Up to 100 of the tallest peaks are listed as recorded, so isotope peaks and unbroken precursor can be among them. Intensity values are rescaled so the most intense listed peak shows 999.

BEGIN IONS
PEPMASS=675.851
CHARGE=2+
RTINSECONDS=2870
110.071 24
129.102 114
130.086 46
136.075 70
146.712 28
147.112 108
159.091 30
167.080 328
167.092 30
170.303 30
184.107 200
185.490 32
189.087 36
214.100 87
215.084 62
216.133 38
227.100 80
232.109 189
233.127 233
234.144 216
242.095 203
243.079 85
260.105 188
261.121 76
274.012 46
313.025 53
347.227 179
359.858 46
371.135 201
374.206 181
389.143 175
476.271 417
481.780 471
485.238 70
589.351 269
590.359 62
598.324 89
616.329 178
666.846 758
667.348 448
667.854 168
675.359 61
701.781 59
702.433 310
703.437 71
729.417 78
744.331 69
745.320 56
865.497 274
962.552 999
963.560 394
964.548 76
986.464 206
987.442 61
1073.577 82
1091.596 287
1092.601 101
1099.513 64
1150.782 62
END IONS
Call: QMEPYLIELSK
Match probability: 0.99
PTMs: none
Molecular formula: C61H99N13O19S
Monoisotopic mass: 1349.6901 Da
Protein match: Diphthine--ammonia ligase (DPH6, Q7L8W6)
Residues: 182-192
Taxon: Homo sapiens
Neutral mass: 1349.687 Da
Residues whose order the peaks leave open: Q1-M2
Marked peaks: [(147.112, "y1"), (234.144, "y2"), (347.227, "y3"), (476.271, "y4"), (589.351, "y5"), (702.433, "y6"), (865.497, "y7"), (962.552, "y8"), (481.780, "y8 2+"), (1091.596, "y9"), (260.105, "b2"), (389.143, "b3"), (129.102, "y1-H2O"), (130.086, "y1-NH3"), (216.133, "y2-H2O"), (1073.577, "y9-H2O"), (242.095, "b2-H2O"), (243.079, "b2-NH3"), (371.135, "b3-H2O"), (744.331, "b6-H2O"), (745.320, "b6-NH3"), (986.464, "b8-H2O"), (987.442, "b8-NH3"), (232.109, "a2"), (666.846, "p-H2O 2+"), (227.100, "int EP"), (233.127, "int PY-CO"), (261.121, "int PY"), (374.206, "int PYL"), (616.329, "int PYLIE"), (729.417, "int PYLIEL"), (136.075, "Y immonium"), (590.359, "y5 iso1"), (667.348, "p-H2O 2+ iso1"), (667.854, "p-H2O 2+ iso2"), (703.437, "y6 iso1"), (963.560, "y8 iso1"), (1092.601, "y9 iso1")]

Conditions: Derived from Homo sapiens. Fragment ions were generated by HCD.